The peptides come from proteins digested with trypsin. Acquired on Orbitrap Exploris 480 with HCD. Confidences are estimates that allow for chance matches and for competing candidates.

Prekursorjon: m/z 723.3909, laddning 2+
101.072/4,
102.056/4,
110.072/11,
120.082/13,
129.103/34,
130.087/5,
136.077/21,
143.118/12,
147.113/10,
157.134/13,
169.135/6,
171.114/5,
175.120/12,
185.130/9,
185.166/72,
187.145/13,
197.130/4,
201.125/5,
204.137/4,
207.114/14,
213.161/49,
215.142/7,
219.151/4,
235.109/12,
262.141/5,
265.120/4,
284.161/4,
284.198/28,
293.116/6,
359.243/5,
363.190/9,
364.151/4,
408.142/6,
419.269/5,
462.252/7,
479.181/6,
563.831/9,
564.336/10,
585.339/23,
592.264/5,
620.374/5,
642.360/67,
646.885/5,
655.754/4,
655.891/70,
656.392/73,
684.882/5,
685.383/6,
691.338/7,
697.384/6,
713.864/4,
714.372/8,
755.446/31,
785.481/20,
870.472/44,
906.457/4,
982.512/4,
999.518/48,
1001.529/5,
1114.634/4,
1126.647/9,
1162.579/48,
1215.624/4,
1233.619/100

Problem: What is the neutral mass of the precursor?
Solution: The m/z less the proton mass (1.00728), all multiplied by 2, is 1444.767 Da.

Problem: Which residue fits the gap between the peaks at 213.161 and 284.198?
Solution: They sit 71.037 apart, and that matches alanine (A) (residue mass 71.037).

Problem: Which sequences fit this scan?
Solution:
  VIAYEDLGPEAIR 0.99

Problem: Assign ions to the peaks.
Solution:
mz,ion
175.120,y1
359.243,y3
585.339,y5
642.360,y6
755.446,y7
870.472,y8
999.518,y9
1162.579,y10
1233.619,y11
213.161,b2
284.198,b3
691.338,b6
185.166,a2
143.118,int LG-CO
157.134,int IA-CO
171.114,int LG
185.130,int IA
207.114,int AY-CO
235.109,int AY
265.120,int YE-CO
293.116,int YE
364.151,int AYE
408.142,int YED
479.181,int AYED
102.056,immonium E
136.077,immonium Y

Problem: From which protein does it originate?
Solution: Fumarate hydratase (C3Y92_04750, A0A4P6HN80, Solidesulfovibrio carbinolicus), residues 141 to 153.

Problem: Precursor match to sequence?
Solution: Calculated m/z 723.3854 implies an error of +7.6 ppm.

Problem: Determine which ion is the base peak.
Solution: Peak m/z 1233.619 -> y11: the last 11 residues (AYEDLGPEAIR), charge 1+.